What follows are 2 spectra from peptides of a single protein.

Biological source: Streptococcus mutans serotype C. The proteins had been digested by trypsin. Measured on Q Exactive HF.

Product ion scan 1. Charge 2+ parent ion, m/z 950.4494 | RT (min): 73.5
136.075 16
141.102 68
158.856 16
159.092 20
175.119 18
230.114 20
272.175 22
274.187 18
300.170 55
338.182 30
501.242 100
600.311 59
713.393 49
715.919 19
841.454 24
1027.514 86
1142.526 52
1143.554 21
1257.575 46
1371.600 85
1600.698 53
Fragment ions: 175.119 is y1; 338.182 is y2; 501.242 is y3; 600.311 is y4; 713.393 is y5; 841.454 is y6; 1027.514 is y8; 1142.526 is y9; 1257.575 is y10; 1371.600 is y11; 1600.698 is y13; 300.170 is b2; 272.175 is a2; 230.114 is TQ internal; 136.075 is imm(Y); 159.092 is imm(W)
Best match: LWTQNDDGEQIVYYR - 99%

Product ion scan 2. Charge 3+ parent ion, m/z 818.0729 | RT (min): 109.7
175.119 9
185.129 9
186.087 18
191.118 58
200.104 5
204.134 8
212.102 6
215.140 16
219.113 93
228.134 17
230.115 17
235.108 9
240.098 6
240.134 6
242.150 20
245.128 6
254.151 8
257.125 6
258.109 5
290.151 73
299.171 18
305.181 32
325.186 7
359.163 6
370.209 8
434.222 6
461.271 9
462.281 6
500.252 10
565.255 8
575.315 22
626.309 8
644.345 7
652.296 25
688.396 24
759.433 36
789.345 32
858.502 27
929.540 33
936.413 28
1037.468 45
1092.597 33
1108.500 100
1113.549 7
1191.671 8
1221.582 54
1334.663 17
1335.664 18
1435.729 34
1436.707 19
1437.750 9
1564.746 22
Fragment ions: 175.119 is y1; 434.222 is y3; 565.255 is y4; 652.296 is y5; 789.345 is y6; 936.413 is y7; 1037.468 is y8; 1108.500 is y9; 1221.582 is y10; 1334.663 is y11; 1435.729 is y12; 1564.746 is y13; 219.113 is b2; 290.151 is b3; 500.252 is b5-NH3; 191.118 is a2; 185.129 is AL internal; 186.087 is NA internal; 212.102 is TQ-H2O internal; 215.140 is TL internal; 228.134 is LN internal; 230.115 is TQ internal; 240.098 is QE-H2O internal; 257.125 is NAA internal; 258.109 is QE internal; 299.171 is ALN internal; 370.209 is ALNA internal; 1335.664 is y11 isotope
Best match: AFALNAATQETLIATFHSMC(+57.02)VR - 99%
Probably mixed in: QKELIEDAQGFVYAVAINGVTGK (3+, m/z 817.43): 204.134 is y2; 305.181 is y3; 461.271 is y5; 575.315 is y6; 688.396 is y7; 759.433 is y8; 858.502 is y9; 929.540 is y10; 1092.597 is y11; 1191.671 is y12

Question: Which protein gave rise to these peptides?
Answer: ATP-dependent DNA helicase (pcrA, A0AAX1K3J8).

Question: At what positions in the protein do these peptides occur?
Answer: AFALNAATQETLIATFHSMCVR (72-93), LWTQNDDGEQIVYYR (306-320).

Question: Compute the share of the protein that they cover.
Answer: 5% of the sequence (37 out of 758 residues).